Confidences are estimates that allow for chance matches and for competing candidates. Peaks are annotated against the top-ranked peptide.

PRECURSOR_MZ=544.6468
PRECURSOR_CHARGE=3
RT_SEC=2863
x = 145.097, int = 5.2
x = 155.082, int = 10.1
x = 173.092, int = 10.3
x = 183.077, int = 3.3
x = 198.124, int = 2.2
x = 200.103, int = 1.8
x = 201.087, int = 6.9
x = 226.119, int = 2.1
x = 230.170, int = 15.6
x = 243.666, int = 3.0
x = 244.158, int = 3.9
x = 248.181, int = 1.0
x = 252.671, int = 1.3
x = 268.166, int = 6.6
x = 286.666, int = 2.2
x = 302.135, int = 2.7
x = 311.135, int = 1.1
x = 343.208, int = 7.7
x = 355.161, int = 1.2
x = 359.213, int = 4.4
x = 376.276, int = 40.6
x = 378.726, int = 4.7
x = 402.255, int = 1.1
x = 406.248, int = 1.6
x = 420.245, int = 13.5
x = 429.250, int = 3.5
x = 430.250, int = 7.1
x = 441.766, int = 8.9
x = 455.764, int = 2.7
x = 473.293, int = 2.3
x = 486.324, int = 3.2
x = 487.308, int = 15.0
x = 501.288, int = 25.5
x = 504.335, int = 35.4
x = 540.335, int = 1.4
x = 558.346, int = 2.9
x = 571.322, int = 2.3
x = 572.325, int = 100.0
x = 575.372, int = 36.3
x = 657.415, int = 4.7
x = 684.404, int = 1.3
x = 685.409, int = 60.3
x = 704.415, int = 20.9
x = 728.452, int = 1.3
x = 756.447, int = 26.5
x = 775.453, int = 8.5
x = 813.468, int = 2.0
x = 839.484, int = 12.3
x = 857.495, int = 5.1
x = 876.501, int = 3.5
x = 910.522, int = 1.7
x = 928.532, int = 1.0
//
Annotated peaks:
ion	m/z
AT-28 internal	145.10
AT-18 internal	155.08
AT internal	173.09
AE-18 internal	183.08
AQ internal	200.10
AE internal	201.09
tag ion	230.17
y2-17^2+	244.16
y2^2+	252.67
TAE internal	302.14
b1	359.21
y1	376.28
a2	402.26
b2	430.25
a3	473.29
y2-18	486.32
y2-17	487.31
b3	501.29
y2	504.34
y3-17	558.35
b4	572.33
y3	575.37
a5	657.42
b5	685.41
y4	704.42
a6	728.45
b6	756.45
y5	775.45
b7-18	839.48
b7	857.50
y6	876.50
b8-18	910.52
b8	928.53
Top candidate: [TMT6plex]-EAAALATAEAQK[TMT6plex]
How sure: 90%
Close rivals: none
Modified residues: a TMT 6/10/11-plex tag on the N-terminus and a TMT 6/10/11-plex tag on K12
Calculated mass: 1630.9296 Da
Intensity explained: 87%
Bonds covered: 11 of 11
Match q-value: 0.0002

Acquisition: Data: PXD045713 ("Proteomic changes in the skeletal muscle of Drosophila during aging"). Species of origin: Drosophila melanogaster. Conditions of this sample: run type: fraction series; strain: w1118; material: thorax (skeletal muscle), male; mixed conditions: age 1 week and 8 weeks; fraction: 9. The protease used was trypsin. Fragment spectra were generated by HCD and measured on Orbitrap Fusion.